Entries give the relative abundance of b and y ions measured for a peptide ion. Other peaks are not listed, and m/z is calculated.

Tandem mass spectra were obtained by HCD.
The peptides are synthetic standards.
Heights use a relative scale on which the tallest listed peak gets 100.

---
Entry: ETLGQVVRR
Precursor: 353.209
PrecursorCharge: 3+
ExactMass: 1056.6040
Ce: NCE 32
data:
  175.119: 14  # y(1)
  265.182: 4  # y(4)²⁺
  329.211: 5  # y(5)²⁺
  331.220: 1  # y(2)
  357.722: 100  # y(6)²⁺
  414.264: 45  # y(7)²⁺
  430.288: 3  # y(3)
  464.788: 6  # y(8)²⁺
  529.357: 3  # y(4)
  714.437: 2  # y(6)

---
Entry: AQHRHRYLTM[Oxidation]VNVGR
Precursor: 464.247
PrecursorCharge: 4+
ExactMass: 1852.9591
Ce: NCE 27
data:
  166.108: 1  # y(3)²⁺
  175.119: 8  # y(1)
  200.103: 3  # b(2)
  223.130: 3  # y(4)²⁺
  232.140: 41  # y(2)
  272.664: 2  # y(5)²⁺
  331.209: 66  # y(3)
  346.181: 1  # y(6)²⁺
  354.862: 2  # b(8)³⁺
  388.544: 26  # b(9)³⁺
  393.715: 1  # b(6)²⁺
  437.556: 85  # b(10)³⁺
  445.252: 98  # y(4)
  470.579: 4  # b(11)³⁺
  493.263: 1  # b(4)
  506.609: 1  # y(12)³⁺
  508.593: 20  # b(12)³⁺
  531.789: 8  # b(8)²⁺
  541.616: 2  # b(13)³⁺
  544.320: 21  # y(5)
  552.295: 10  # y(13)³⁺
  560.623: 1  # b(14)³⁺
  582.313: 51  # b(9)²⁺
  594.981: 2  # y(14)³⁺
  655.830: 100  # b(10)²⁺
  691.356: 12  # y(6)
  705.365: 18  # b(11)²⁺
  762.386: 15  # b(12)²⁺

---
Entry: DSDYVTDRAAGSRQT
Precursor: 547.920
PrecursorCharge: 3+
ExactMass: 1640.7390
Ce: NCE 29
data:
  203.066: 16  # b(2)
  318.093: 20  # b(3)
  423.731: 12  # y(8)²⁺
  481.157: 7  # b(4)
  481.244: 8  # y(9)²⁺
  531.768: 87  # y(10)²⁺
  548.279: 14  # y(5)
  580.225: 2  # b(5)
  581.302: 100  # y(11)²⁺
  619.316: 4  # y(6)
  662.834: 76  # y(12)²⁺
  690.353: 3  # y(7)
  720.347: 84  # y(13)²⁺
  763.863: 4  # y(14)²⁺

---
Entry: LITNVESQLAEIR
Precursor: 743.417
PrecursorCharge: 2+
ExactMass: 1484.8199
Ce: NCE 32
data:
  175.119: 13  # y(1)
  227.175: 32  # b(2)
  288.203: 23  # y(2)
  328.223: 8  # b(3)
  417.246: 13  # y(3)
  442.266: 6  # b(4)
  488.283: 19  # y(4)
  541.334: 8  # b(5)
  601.367: 16  # y(5)
  630.333: 1  # y(11)²⁺
  670.377: 2  # b(6)
  729.425: 14  # y(6)
  757.409: 1  # b(7)
  816.457: 53  # y(7)
  945.500: 100  # y(8)
  1044.568: 34  # y(9)
  1158.611: 25  # y(10)
  1259.659: 57  # y(11)
  1372.743: 1  # y(12)

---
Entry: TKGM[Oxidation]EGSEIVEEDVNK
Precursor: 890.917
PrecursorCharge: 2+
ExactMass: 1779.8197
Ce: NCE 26
data:
  230.150: 96  # b(2)
  261.156: 100  # y(2)
  360.224: 67  # y(3)
  475.251: 25  # y(4)
  563.249: 29  # b(5)
  604.294: 33  # y(5)
  711.309: 29  # b(13)²⁺
  733.336: 67  # y(6)
  832.405: 67  # y(7)
  840.393: 21  # y(15)²⁺
  949.430: 58  # b(9)
  1048.498: 67  # b(10)
  1218.585: 83  # y(11)
  1306.583: 25  # b(12)
  1520.678: 67  # b(14)
  1551.684: 67  # y(14)

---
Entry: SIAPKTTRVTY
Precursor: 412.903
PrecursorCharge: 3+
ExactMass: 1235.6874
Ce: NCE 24
data:
  182.081: 2  # y(1)
  201.123: 14  # b(2)
  428.256: 3  # b(8)²⁺
  434.748: 6  # y(7)²⁺
  483.274: 15  # y(8)²⁺
  518.793: 100  # y(9)²⁺
  528.314: 3  # b(10)²⁺
  575.335: 4  # y(10)²⁺
  639.346: 1  # y(5)
  740.394: 4  # y(6)
  868.489: 2  # y(7)

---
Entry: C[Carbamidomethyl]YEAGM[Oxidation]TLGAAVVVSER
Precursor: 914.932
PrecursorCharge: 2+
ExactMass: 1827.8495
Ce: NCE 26
data:
  175.119: 13  # y(1)
  304.162: 4  # y(2)
  324.101: 30  # b(2)
  391.194: 37  # y(3)
  453.144: 50  # b(3)
  490.262: 33  # y(4)
  524.181: 16  # b(4)
  581.202: 5  # b(5)
  589.330: 39  # y(5)
  688.399: 20  # y(6)
  728.238: 13  # b(6)
  753.385: 4  # y(15)²⁺
  759.436: 25  # y(7)
  829.286: 5  # b(7)
  830.473: 15  # y(8)
  887.495: 100  # y(9)
  942.370: 7  # b(8)
  999.391: 5  # b(9)
  1000.579: 32  # y(10)
  1101.626: 37  # y(11)
  1248.662: 14  # y(12)
  1305.683: 42  # y(13)
  1376.720: 25  # y(14)
  1505.763: 5  # y(15)

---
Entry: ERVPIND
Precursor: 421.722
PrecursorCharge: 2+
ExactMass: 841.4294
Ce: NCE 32
data:
  134.045: 17  # y(1)
  241.640: 6  # b(4)²⁺
  248.088: 25  # y(2)
  286.151: 26  # b(2)
  385.219: 100  # b(3)
  482.272: 7  # b(4)
  595.356: 54  # b(5)
  709.399: 14  # b(6)

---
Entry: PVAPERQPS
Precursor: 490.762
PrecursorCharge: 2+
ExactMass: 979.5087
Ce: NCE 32
data:
  106.050: 2  # y(1)
  197.128: 50  # b(2)
  203.103: 10  # y(2)
  268.166: 19  # b(3)
  357.182: 14  # y(6)²⁺
  487.262: 6  # y(4)
  616.305: 4  # y(5)
  713.358: 77  # y(6)
  778.421: 4  # b(7)
  784.395: 100  # y(7)
  883.463: 28  # y(8)